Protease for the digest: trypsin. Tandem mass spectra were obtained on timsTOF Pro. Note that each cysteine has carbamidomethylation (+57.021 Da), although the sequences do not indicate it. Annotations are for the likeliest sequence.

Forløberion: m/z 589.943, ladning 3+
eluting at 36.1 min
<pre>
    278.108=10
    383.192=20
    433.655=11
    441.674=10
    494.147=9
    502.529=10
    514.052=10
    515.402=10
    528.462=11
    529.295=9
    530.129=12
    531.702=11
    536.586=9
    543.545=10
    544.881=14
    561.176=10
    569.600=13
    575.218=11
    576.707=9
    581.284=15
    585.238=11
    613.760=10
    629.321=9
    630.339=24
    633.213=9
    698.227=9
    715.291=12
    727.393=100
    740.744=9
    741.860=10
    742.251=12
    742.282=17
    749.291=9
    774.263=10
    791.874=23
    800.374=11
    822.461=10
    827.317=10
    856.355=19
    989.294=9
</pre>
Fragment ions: y5 = 529.295, y6 = 630.339, y7 = 727.393, y8-H2O = 822.461, b6-NH3 = 774.263, int. GPLD = 383.192
Likeliest peptide: WQTDYN(-17.03)HLPTGPLDK
How sure: 0.30
Not ruled out: WQ(-17.03)TDYNHLPTGPLDK (prob. 0.10)
The peaks do not settle the modification site.